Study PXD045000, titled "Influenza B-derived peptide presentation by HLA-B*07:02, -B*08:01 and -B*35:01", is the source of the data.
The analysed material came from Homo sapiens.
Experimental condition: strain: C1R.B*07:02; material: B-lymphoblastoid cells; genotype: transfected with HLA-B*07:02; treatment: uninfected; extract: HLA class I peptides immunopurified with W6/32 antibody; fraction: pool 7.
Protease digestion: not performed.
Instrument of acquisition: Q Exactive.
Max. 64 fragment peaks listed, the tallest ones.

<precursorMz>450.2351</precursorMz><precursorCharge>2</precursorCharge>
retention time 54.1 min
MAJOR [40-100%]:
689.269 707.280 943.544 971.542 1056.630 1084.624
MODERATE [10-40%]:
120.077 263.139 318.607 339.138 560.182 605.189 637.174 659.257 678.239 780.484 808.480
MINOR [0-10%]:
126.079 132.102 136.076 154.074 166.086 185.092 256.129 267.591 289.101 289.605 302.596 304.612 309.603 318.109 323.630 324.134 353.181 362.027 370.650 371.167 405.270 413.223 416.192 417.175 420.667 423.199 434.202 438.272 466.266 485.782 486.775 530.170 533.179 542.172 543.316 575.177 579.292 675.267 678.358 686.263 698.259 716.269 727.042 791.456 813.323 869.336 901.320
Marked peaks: y1 = 166.086, b2 = 185.092, b3 = 256.129, b4 = 353.181, y4-H2O = 416.192, y4-NH3 = 417.175, y4 = 434.202, a5 = 438.272, b5 = 466.266
Sequence: SPAPIPNGF
Est. probability: 90%
PTMs: none | Molecular formula: C42H62N10O12 | Precursor error: +0.9 ppm | Share of listed intensity explained: 5% | Bonds covered: 5 of 8 | Taxon: Homo sapiens | Neutral mass: 898.456 Da | Stretches of unproven order: S1-P2, P6-G8